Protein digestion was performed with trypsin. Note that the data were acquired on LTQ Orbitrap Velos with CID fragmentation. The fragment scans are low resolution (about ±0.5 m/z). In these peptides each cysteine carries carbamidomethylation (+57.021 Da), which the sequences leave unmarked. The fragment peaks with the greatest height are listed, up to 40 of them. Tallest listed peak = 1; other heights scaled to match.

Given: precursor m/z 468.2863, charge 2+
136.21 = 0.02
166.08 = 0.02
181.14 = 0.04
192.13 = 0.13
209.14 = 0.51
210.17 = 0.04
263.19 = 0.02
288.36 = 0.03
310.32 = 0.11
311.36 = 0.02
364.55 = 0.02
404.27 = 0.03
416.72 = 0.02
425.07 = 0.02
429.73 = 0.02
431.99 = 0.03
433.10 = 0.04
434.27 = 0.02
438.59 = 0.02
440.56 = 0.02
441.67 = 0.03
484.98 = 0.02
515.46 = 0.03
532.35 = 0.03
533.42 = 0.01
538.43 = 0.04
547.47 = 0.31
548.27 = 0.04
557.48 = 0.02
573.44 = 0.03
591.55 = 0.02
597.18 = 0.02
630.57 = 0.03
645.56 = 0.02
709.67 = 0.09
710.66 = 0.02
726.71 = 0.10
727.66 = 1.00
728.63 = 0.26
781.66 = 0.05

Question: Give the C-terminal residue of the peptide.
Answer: Lysine (K)

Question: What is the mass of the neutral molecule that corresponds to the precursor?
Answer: 934.558 Da, calculated as (m/z − 1.00728) × 2.

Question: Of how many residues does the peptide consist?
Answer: 8 residues long.

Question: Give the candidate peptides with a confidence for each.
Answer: AHPPELK[+8.0142]K[+8.0142] [0.99]

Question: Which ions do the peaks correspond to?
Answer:
a2+: 181.14
b2-NH3+: 192.13
b2+: 209.14
b3-H2O+: 288.36
y3+: 404.27
y7++: 433.10
y4-H2O+: 515.46
b5+: 532.35
y5+: 630.57
y6-H2O+: 709.67
y6+: 727.66
y6+ 13C: 728.63
b7+: 781.66

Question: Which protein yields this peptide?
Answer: Small nuclear ribonucleoprotein G (Snrpg, P62309), residues 4 to 11.

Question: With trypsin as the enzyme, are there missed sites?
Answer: No, none.

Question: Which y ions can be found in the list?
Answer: y3, y5, y6 and y7.

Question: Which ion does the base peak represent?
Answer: For m/z 727.66, the assignment is y6+: the last 6 residues (PPELKK), charge 1+.